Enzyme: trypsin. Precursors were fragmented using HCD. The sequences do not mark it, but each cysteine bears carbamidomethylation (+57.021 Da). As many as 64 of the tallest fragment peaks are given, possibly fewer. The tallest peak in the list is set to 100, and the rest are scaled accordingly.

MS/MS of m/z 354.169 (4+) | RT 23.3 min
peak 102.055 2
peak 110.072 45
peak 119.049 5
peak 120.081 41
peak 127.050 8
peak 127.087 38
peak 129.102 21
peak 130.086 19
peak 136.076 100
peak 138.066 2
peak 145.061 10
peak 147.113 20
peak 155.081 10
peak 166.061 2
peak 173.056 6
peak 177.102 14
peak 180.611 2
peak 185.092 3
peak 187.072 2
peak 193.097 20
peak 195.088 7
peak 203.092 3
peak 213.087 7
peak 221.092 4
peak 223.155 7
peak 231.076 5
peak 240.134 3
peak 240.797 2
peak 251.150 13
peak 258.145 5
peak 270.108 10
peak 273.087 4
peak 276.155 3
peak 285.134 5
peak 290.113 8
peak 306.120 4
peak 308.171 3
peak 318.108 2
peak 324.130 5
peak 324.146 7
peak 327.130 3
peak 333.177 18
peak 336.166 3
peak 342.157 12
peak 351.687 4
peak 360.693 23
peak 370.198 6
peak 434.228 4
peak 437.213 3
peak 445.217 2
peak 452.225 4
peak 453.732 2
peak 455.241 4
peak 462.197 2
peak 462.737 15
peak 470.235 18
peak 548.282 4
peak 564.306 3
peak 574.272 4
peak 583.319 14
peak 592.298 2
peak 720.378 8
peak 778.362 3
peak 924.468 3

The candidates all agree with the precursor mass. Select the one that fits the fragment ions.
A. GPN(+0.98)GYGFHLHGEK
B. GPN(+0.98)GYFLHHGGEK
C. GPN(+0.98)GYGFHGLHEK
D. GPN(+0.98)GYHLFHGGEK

A
Series b and y, matched ions: 14 for A, 9 for B, 12 for C and 9 for D.

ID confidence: almost certain
Fragment ions: y1 = 147.113, y2 = 276.155, y3 = 333.177, y4 = 470.235, y5 = 583.319, y6 = 720.378, y6^2+ = 360.693, y6^3+ = 240.797, y7^2+ = 434.228, y8 = 924.468, y8^2+ = 462.737, b2 = 155.081, b3 = 270.108, b4 = 327.130, y1-H2O = 129.102, y1-NH3 = 130.086, y2-H2O = 258.145, y4-H2O = 452.225, y6-H2O^2+ = 351.687, y8-H2O^2+ = 453.732, a2 = 127.087, internal-N(+0.98)G-CO = 145.061, internal-N(+0.98)G = 173.056, internal-PN(+0.98)-CO = 185.092, internal-GE = 187.072, internal-GY-CO = 193.097, internal-HG = 195.088, internal-PN(+0.98) = 213.087, internal-GY = 221.092, internal-HL-CO = 223.155, internal-HL = 251.150, internal-FH = 285.134, internal-HGE-H2O = 306.120, internal-LHG = 308.171, internal-HGE = 324.130, internal-GFH = 342.157, internal-LHGE = 437.213, internal-GFHL = 455.241, Imm-E = 102.055, Imm-H = 110.072, Imm-F = 120.081, Imm-Y = 136.076